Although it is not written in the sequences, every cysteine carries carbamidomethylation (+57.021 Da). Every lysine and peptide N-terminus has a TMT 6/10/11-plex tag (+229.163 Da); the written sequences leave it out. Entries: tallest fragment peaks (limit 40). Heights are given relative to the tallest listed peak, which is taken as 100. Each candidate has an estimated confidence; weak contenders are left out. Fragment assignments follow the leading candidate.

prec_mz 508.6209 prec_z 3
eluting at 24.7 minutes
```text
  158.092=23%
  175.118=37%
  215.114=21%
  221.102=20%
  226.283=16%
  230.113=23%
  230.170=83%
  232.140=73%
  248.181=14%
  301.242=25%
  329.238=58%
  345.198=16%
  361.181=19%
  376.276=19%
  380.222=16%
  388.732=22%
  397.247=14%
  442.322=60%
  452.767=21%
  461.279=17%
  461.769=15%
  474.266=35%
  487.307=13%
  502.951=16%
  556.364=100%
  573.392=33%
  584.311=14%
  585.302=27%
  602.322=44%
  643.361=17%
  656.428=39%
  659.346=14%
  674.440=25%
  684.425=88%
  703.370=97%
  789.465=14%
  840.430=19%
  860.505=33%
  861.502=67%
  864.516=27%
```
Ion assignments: 556.364 (b3); 703.370 (y6); 684.425 (b4); 230.170 (tag ion); 232.140 (y2); 442.322 (b2); 329.238 (b1); 602.322 (y5); 656.428 (a4); 175.118 (y1); 474.266 (y4); 585.302 (y5-17); 301.242 (a1); 230.113 (TQ internal); 158.092 (y1-17); 215.114 (y2-17); 452.767 (b6-18^2+); 361.181 (y3); 840.430 (y7); 461.769 (b6^2+); 584.311 (y5-18)
Putative peptide: VLNQHTQLEGR (confident)
Elemental formula: C62[13C]4H111N20[15N]O20; Theoretical neutral mass: 1522.8419 Da; Mass error: -0.7 ppm; Share of listed intensity explained: 69%; Protein match: Microtubule-actin cross-linking factor 1, isoforms 1/2/3/4/5 (MACF1, Q9UPN3); Position in protein: 3485-3495; Measured neutral mass: 1522.841 Da; Residues the ladder does not order: none

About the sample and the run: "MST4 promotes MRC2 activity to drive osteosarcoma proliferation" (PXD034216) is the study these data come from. Material from Homo sapiens was analysed. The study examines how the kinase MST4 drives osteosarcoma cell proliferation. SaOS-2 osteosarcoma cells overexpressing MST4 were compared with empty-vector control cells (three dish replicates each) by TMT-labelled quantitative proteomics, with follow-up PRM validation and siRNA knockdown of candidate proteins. Sample conditions: strain: SaOS-2; material: osteosarcoma cells; tmt mix: MST4 overexpression and empty vector control, three replicates each. Protease used: trypsin. Fragmentation by HCD; spectra measured on Orbitrap Fusion.